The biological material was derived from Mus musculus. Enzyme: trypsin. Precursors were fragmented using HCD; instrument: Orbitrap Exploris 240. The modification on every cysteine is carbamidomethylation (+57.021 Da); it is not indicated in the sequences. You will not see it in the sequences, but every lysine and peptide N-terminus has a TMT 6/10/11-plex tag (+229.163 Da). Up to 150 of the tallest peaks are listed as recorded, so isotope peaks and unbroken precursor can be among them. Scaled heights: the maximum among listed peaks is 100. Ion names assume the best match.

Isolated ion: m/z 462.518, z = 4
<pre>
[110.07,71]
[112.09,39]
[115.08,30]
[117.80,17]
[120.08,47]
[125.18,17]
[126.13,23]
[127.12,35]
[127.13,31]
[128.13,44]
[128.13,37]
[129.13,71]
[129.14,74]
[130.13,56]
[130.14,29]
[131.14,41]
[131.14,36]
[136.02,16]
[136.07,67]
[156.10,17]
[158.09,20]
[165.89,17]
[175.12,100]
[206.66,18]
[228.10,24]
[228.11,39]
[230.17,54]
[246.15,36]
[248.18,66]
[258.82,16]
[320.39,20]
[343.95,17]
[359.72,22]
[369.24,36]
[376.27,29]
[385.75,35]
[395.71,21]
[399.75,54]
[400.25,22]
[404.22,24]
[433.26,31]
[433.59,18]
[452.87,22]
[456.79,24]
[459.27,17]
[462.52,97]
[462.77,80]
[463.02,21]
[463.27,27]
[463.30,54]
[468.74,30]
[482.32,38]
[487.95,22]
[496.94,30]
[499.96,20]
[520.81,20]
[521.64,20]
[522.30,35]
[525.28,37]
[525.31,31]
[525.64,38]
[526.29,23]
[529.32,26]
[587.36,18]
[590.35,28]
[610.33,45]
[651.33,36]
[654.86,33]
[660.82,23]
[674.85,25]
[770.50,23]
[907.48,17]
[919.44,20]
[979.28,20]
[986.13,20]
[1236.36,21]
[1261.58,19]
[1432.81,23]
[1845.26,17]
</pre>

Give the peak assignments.
175.12 y1 +R | 246.15 y2 +A | 522.30 y4 +YL | 651.33 y5 +E | 404.22 y6++ +R | 468.74 y7++ +E | 525.28 y8++ +I | 610.33 y10++ +GL | 674.85 y11++ +E | 399.75 b5++ | 520.81 b7++ +IE | 496.94 b10+++ +REY | 158.09 y1-NH3 | 919.44 y7-NH3 | 482.32 b2-NH3 | 590.35 b8-NH3++ | 654.86 b9-NH3++ | 462.52 precursor++++ | 112.09 immonium R-NH3 | 136.07 immonium Y | 230.17 intact tag | 126.13 tag reporter | 127.12 tag reporter | 127.13 tag reporter | 128.13 tag reporter | 128.13 tag reporter | 129.13 tag reporter | 129.14 tag reporter | 130.13 tag reporter | 130.14 tag reporter | 131.14 tag reporter | 131.14 tag reporter | 400.25 b5++ isotope | 462.77 precursor++++ isotope | 463.02 precursor++++ 2nd isotope | 463.27 precursor++++ 3rd isotope

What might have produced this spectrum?
RIEGLIEREYLAR
Estimated confidence: very strong

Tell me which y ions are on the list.
y1, y2, y4, y5, y6, y7, y8, y10 and y11.

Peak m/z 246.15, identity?
m/z 246.15 is due to y2, that is, the last 2 residues (AR), charge 1+.

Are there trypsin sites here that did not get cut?
2 skipped, after R1 and R8.

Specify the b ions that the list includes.
b5, b7 and b10.